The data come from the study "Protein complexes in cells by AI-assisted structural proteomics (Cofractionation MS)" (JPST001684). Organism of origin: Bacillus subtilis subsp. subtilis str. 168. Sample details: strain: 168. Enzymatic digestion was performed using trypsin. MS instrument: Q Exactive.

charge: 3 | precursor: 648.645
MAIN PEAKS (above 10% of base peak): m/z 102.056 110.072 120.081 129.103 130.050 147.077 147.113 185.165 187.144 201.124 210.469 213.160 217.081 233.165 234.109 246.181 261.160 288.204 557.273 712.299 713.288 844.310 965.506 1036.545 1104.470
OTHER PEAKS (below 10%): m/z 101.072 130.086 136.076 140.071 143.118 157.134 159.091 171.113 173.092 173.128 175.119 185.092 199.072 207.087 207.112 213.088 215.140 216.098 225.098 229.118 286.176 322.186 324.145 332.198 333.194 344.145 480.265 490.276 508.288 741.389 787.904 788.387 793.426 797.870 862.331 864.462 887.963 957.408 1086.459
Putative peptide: Q(+0.98)TTFHDMIEVALHSVSQ
ID confidence: 70%
Neutral mass: 1942.913 Da
Fragment ions:
  101.072 immonium Q
  102.056 a_1
  110.072 immonium H
  120.081 immonium F
  130.050 y_1-NH3
  143.118 internal-VA-CO
  147.077 y_1
  171.113 internal-VA
  201.124 internal-EV-CO
  207.087 internal-HS-H2O
  213.088 b_2-H2O
  216.098 y_2-H2O
  217.081 y_2-NH3
  225.098 internal-HS
  229.118 internal-EV
  234.109 y_2
  322.186 internal-ALH
  557.273 y_5
  713.288 b_6-H2O
  741.389 y_7
  797.870 b_14-NH3(2+)
  957.408 b_8-H2O
  1086.459 b_9-H2O
  1104.470 b_9